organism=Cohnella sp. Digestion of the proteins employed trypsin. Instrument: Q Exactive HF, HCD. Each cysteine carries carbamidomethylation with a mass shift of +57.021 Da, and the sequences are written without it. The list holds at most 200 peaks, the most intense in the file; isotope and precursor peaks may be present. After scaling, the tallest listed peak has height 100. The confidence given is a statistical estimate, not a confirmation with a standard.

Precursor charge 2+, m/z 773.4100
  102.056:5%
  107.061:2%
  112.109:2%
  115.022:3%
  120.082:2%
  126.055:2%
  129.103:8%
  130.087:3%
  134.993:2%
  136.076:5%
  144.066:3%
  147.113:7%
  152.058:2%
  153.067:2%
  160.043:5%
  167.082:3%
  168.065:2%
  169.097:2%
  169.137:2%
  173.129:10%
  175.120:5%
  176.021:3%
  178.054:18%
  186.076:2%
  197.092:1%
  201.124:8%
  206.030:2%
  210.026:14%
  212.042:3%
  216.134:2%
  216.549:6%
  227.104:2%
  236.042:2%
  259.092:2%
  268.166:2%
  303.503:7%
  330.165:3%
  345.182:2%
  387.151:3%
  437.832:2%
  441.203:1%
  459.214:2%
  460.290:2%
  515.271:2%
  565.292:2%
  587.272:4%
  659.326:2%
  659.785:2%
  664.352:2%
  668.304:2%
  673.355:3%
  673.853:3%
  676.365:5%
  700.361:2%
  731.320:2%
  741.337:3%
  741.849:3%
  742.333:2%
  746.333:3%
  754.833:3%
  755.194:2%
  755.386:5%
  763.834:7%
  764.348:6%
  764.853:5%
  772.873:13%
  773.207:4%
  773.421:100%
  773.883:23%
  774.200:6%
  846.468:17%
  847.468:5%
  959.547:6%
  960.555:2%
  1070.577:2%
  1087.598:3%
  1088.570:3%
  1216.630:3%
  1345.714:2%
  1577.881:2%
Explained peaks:
* 102.056 = imm. E
* 129.103 = y1-H2O
* 130.087 = y1-NH3
* 147.113 = y1
* 173.129 = a2
* 201.124 = b2
* 330.165 = b3
* 387.151 = internal EEQ
* 441.203 = b4-H2O
* 459.214 = b4
* 460.290 = y4
* 587.272 = b5
* 659.326 = y6-NH3
* 664.352 = y12-H2O++
* 673.355 = y12++
* 673.853 = y12++ isotope
* 676.365 = y6
* 700.361 = b6
* 846.468 = y8
* 847.468 = y8 isotope
* 959.547 = y9
* 960.555 = y9 isotope
* 1070.577 = y10-NH3
* 1087.598 = y10
* 1216.630 = y11
* 1345.714 = y12
ID: SIEEQIGISENAKK
Match probability: 99%
Modifications: none
Molecular formula: C65H112N18O25
Mass error: +0.5 ppm
Matched intensity: 27%
Bonds covered: 8 of 13
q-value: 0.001